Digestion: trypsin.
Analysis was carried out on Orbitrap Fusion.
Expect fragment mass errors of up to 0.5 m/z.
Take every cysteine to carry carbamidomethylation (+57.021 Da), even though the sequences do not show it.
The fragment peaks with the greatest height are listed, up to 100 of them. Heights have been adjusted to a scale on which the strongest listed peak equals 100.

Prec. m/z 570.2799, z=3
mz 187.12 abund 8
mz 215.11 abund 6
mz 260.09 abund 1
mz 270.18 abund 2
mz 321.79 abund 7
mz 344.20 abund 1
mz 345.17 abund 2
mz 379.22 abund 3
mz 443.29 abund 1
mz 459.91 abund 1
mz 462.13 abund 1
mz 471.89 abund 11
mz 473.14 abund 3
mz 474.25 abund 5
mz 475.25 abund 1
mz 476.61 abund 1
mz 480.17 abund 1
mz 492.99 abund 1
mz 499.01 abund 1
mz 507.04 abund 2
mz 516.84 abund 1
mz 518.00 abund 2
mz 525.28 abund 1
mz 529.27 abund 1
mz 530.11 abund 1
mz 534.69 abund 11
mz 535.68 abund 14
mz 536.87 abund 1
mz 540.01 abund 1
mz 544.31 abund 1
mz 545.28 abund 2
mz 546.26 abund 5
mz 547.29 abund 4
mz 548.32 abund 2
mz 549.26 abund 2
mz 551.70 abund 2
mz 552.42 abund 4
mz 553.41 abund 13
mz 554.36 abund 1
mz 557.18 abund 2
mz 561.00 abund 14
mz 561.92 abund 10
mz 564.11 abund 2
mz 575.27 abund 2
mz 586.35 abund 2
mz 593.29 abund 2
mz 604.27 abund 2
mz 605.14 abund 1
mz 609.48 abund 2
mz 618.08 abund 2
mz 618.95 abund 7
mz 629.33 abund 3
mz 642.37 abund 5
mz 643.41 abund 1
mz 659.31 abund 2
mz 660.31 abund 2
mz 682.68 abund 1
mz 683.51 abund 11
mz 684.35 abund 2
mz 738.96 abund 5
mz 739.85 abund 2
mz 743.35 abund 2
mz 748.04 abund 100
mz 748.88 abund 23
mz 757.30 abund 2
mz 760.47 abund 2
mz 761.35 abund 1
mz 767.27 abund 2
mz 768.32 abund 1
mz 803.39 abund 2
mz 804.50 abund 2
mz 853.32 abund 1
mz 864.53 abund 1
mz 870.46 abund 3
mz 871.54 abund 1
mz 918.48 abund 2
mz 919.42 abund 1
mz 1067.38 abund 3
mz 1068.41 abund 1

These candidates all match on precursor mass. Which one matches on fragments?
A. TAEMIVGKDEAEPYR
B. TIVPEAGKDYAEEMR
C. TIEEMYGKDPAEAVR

C, i.e. TIEEMYGKDPAEAVR.

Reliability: 0.99
Fragment assignments:
187.12: a2+
215.11: b2+
321.79: y6++
345.17: y3+
379.22: y7++
471.89: y9++
473.14: b4+
474.25: y4+
475.25: y4+ iso1
534.69: b9++
545.28: y5+
553.41: y10++
618.95: y11++
642.37: y6+
643.41: y6+ iso1
683.51: y12++
738.96: y13-H2O++
748.04: y13++
767.27: b6+
768.32: b6+ iso1
1067.38: b9+
1068.41: b9+ iso1